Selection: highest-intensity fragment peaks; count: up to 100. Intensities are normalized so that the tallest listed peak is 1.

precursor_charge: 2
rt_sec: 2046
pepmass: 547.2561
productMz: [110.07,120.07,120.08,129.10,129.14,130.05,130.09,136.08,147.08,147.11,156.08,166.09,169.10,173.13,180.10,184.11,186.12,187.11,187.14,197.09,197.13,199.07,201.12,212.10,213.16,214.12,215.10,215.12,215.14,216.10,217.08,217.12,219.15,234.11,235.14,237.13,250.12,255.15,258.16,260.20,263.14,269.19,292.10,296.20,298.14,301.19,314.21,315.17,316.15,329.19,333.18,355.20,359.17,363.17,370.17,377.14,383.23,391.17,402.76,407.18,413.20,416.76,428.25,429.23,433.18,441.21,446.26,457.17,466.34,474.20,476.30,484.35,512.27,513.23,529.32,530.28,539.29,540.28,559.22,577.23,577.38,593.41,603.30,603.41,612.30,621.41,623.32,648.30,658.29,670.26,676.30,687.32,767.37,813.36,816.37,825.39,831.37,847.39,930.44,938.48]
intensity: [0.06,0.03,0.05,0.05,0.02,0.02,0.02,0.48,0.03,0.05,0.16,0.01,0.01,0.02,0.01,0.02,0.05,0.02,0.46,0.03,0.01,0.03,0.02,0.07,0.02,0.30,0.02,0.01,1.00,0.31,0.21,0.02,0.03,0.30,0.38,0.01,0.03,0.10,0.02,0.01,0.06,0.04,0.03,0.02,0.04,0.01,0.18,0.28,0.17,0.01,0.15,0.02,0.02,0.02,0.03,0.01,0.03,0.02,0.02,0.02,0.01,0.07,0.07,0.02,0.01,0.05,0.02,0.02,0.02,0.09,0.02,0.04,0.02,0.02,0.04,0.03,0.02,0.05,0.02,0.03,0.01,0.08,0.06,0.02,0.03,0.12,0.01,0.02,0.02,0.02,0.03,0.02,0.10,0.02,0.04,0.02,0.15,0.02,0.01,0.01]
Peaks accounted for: imm H = 110.07, imm Y = 136.08, y1 = 156.08, a2 = 235.14, y2 = 255.15, b2 = 263.14, internal-GSM(ox) = 292.10, y3 = 370.17, internal-VGSM(ox) = 391.17, internal-M(ox)VAD = 433.18, y4 = 441.21, y5 = 540.28, y6 = 687.32, y8-CH4SO = 767.37, y8-H2O = 813.36, y8 = 831.37, y9 = 930.44
Best candidate: YVGSM(ox)VADVH
Est. probability: 95%
Other contenders: none
Modified residues: oxidation on M5
Share of listed intensity explained: 24%
Backbone bonds with an ion: 8 of 9
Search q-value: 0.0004

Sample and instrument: Sample source (organism): Danio rerio. Experimental condition: material: gut; genotype: wild type. The sample was digested using trypsin. Spectra from Orbitrap Exploris 480, fragmentation method HCD.